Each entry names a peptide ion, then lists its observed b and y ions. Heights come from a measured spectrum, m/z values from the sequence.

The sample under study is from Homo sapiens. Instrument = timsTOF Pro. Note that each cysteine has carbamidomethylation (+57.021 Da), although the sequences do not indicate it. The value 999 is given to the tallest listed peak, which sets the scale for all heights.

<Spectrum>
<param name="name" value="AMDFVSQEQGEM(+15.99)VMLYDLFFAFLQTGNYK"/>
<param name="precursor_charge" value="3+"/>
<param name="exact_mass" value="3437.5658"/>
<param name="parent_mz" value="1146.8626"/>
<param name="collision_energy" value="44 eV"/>
<peak_mz>310.18 424.22 465.18 481.24 564.25 582.29 710.35 908.38 970.50 1036.44 1041.54 1222.50 1438.17</peak_mz>
<relInt>345 619 549 999 359 281 211 183 63 310 542 767 795</relInt>
<ann>"y2" "y3" "b4" "y4" "b5" "y5" "y6" "b8" "y8" "b9" "y9" "b11" "y24²⁺"</ann>
</Spectrum>

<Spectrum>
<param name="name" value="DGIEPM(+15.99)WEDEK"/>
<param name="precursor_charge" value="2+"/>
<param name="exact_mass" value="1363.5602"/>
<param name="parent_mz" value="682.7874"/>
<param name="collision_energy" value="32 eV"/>
<peak_mz>286.14 391.18 415.18 512.24 520.22 659.27 706.30 853.34 950.39 1079.44</peak_mz>
<relInt>350 334 680 119 386 466 171 175 999 430</relInt>
<ann>"b3" "y3" "b4" "b5" "y4" "b6" "y5" "y6" "y7" "y8"</ann>
</Spectrum>

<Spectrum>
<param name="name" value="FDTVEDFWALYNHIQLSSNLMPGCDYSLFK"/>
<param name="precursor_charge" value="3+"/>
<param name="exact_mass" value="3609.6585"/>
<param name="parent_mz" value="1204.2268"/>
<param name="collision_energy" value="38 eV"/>
<peak_mz>263.10 364.15 494.30 592.26 657.36 766.35 854.36 989.44 996.98 1040.49 1086.49 1111.47 1197.57 1217.53 1250.60 1444.66</peak_mz>
<relInt>669 754 801 292 519 594 519 952 537 999 584 698 565 556 631 811</relInt>
<ann>"b2" "b3" "y4" "b5" "y5" "y13²⁺" "b7" "y8" "b16²⁺" "b17²⁺" "y9" "b9" "b20²⁺" "y10" "y21²⁺" "y12"</ann>
</Spectrum>

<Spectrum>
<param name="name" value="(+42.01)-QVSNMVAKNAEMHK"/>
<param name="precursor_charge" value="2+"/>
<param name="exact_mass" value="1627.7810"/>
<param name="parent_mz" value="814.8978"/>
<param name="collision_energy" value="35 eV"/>
<peak_mz>471.22 544.25 615.29 701.33 1158.58 1272.62</peak_mz>
<relInt>721 712 768 768 999 240</relInt>
<ann>"b4" "y4" "y5" "b6" "y10" "y11"</ann>
</Spectrum>

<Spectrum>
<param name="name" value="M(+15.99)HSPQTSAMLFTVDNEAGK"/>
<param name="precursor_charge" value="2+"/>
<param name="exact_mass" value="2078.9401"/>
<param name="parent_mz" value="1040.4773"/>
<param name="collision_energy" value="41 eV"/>
<peak_mz>285.10 372.13 404.21 518.26 597.24 633.28 698.29 732.35 785.32 980.47 987.40 1100.49</peak_mz>
<relInt>880 457 855 76 322 322 542 813 999 203 398 237</relInt>
<ann>"b2" "b3" "y4" "y5" "b5" "y6" "b6" "y7" "b7" "y9" "b9" "b10"</ann>
</Spectrum>